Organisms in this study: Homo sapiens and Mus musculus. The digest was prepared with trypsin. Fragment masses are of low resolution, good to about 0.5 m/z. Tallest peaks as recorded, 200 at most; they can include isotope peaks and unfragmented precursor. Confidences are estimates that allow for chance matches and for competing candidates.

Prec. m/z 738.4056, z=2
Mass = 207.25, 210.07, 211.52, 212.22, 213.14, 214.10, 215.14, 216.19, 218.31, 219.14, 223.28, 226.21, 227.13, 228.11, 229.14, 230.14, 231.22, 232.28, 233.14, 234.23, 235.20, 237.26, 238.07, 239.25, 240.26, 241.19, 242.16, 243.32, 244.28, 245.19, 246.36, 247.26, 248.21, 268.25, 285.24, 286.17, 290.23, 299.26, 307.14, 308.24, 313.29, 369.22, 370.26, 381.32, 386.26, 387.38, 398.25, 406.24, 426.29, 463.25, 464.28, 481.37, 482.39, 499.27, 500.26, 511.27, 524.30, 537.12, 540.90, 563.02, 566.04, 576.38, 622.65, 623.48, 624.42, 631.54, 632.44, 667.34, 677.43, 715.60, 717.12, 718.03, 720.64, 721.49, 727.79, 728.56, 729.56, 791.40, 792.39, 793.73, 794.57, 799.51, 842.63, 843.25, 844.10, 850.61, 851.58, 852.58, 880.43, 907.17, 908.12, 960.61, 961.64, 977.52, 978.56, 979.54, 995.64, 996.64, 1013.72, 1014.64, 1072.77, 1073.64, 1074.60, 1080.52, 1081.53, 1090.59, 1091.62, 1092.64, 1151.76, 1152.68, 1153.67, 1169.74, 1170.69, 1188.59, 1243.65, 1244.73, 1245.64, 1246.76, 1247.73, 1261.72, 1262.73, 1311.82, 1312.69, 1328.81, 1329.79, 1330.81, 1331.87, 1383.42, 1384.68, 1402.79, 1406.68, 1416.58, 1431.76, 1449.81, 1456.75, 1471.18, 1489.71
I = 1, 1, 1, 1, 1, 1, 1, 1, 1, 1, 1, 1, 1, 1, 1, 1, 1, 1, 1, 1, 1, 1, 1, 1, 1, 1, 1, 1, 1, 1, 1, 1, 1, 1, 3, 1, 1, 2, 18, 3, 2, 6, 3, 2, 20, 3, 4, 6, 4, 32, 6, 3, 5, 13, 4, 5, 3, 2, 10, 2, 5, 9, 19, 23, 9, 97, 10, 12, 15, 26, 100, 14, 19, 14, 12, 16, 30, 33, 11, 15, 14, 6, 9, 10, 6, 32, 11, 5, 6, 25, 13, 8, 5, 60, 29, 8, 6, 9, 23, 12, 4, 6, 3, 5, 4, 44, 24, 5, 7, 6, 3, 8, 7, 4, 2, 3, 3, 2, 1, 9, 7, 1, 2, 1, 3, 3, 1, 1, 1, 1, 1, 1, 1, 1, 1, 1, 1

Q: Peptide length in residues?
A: Peptide length = 12 residues.

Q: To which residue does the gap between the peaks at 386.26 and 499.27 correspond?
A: The distance between the peaks is 113.01, which fits the residue mass of leucine or isoleucine (L/I), 113.08.

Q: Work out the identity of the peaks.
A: 307.14: y2 +C(cam)K, 406.24: y3 +V, 463.25: y4 +G, 576.38: y5 +L, 677.43: y6 +T, 791.40: y7 +N, 977.52: y8 +W, 1090.59: y9 +L, 1261.72: y10 +K(carb), 631.54: y10^2, 386.26: b3 +TIK(carb), 499.27: b4 +L, 799.51: b6 +WN, 1013.72: b8 +TL, 1169.74: b10 +GV, 1329.79: b11 +C(cam), 1073.64: y9-NH3, 1243.65: y10-H2O, 1244.73: y10-NH3, 369.22: b3-NH3, 481.37: b4-H2O, 482.39: b4-NH3, 667.34: b5-H2O, 995.64: b8-H2O, 996.64: b8-NH3, 1151.76: b10-H2O, 1312.69: b11-NH3, 729.56: precursor-H2O^2, 387.38: b3 13C, 464.28: y4 13C, 500.26: b4 13C, 792.39: y7 13C, 978.56: y8 13C, 1014.64: b8 13C, 1074.60: y9-NH3 13C, 1091.62: y9 13C, 1170.69: b10 13C, 1245.64: y10-NH3 13C, 1262.73: y10 13C, 1330.81: b11 13C

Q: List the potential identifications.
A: TIK(carb)LWNTLGVC(cam)K [high]